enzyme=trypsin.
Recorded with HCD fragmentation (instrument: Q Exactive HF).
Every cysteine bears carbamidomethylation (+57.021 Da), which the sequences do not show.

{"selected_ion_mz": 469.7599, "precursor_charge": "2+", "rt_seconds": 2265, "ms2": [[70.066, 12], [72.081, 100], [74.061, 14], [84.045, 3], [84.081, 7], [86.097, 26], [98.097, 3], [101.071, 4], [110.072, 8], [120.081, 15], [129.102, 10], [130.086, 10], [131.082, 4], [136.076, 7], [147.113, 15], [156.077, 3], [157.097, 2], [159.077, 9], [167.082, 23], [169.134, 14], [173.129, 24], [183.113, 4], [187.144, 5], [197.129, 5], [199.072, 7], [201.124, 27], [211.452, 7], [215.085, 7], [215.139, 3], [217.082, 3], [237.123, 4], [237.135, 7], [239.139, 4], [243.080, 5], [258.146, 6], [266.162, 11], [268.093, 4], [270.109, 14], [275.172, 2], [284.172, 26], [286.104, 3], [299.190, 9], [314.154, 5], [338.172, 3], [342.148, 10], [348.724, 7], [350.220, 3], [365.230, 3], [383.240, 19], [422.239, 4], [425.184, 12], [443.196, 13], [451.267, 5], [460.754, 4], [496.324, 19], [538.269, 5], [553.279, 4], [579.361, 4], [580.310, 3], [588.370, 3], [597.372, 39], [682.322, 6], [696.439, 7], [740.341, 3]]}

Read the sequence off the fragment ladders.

The neutral mass of the precursor (m/z 469.7599, 2+) is 937.505 Da.

Start at 19.018 (water plus a proton) and follow the y series from the C-terminus:
y1 147.113: +128.095 = K
y2 284.172: +137.059 = H
y3 383.240: +99.068 = V
y4 496.324: +113.084 = L/I
y5 597.372: +101.048 = T
y6 696.439: +99.067 = V
Spacing between the final y ion and MH+: 242.07 = a stretch that the mass alone does not identify

b series, reading in from the N-terminus, initial value a proton (1.007):
b? 243.080: +242.073 = a stretch that the mass alone does not identify
b? 342.148: +99.068 = V
b? 443.196: +101.048 = T

Result: [242.073 Da]VTLVHK, incomplete where a mass is shown. Each L may be isoleucine.

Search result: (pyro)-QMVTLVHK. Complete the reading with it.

- (pyro)-QM: calculated 242.073, observed 242.073
Its calculated mass is 937.506 Da, and the precursor gives 937.505.

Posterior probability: 0.99
Annotated peaks:
y1 +K: 147.11
y2 +H: 284.17
y3 +V: 383.24
y4 +L: 496.32
y5 +T: 597.37
y5++: 299.19
y6 +V: 696.44
y6++: 348.72
b2 +(pyro)-QM: 243.08
b3 +V: 342.15
b4 +T: 443.20
y1-H2O: 129.10
y1-NH3: 130.09
y2-H2O: 266.16
y3-H2O: 365.23
y5-H2O: 579.36
b4-H2O: 425.18
b5-H2O: 538.27
a1: 84.05
a2: 215.09
a3: 314.15
precursor-H2O++: 460.75
internal-VT-CO: 173.13
internal-VT-H2O: 183.11
internal-TL-CO: 187.14
internal-TL-H2O: 197.13
internal-VT: 201.12
internal-TL: 215.14
internal-VH: 237.14
internal-LVH: 350.22
internal-TLVH: 451.27
immonium V: 72.08
immonium T: 74.06
immonium K-NH3: 84.08
immonium L/I: 86.10
immonium Q: 101.07
immonium H: 110.07